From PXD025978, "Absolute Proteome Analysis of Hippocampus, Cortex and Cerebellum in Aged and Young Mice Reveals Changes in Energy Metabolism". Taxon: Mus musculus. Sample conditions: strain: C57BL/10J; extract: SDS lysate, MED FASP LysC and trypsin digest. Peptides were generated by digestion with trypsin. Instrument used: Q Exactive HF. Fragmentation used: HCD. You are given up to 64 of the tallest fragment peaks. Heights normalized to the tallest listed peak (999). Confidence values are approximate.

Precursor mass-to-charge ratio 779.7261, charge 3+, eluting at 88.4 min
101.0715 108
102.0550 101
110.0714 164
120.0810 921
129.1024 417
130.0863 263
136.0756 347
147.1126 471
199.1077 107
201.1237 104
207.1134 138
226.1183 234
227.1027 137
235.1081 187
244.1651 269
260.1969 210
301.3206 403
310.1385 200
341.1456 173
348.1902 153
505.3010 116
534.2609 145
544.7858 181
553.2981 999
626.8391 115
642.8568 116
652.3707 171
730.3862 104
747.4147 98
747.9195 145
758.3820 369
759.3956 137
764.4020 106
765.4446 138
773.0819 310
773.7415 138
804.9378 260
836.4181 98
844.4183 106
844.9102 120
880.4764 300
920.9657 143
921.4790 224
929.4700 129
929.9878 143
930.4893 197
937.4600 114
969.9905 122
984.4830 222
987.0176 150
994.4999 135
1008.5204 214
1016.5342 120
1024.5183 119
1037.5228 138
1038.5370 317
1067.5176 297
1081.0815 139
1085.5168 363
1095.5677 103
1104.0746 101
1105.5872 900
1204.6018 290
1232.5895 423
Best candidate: VSGSERAAPETFPQDIFSTGLK [99%]
Formula: C103H161N27O35 | Monoisotopic mass: 2336.1648 Da | Precursor error: -3.6 ppm | Taxon: Mus musculus | Precursor neutral mass: 2336.156 Da
Labelled peaks: 101.0715 imm. Q | 102.0550 imm. E | 120.0810 imm. F | 129.1024 y1-18 | 130.0863 y1-17 | 147.1126 y1 | 199.1077 internal PE-28 | 201.1237 y4-17^2 | 207.1134 internal FS-28 | 226.1183 b3-18 | 227.1027 internal PE | 235.1081 internal FS | 260.1969 y2 | 341.1456 internal PQD | 348.1902 internal IFS | 505.3010 y5 | 534.2609 b11-18^2 | 544.7858 y10-17^2 | 553.2981 y10^2 | 626.8391 y11^2 | 652.3707 y6 | 730.3862 a8 | 758.3820 b8 | 765.4446 y7 | 880.4764 y8 | 930.4893 y17-18^2 | 984.4830 b10 | 1008.5204 y9 | 1038.5370 y19-18^2 | 1067.5176 b11-18 | 1085.5168 b11 | 1105.5872 y10 | 1204.6018 a12 | 1232.5895 b12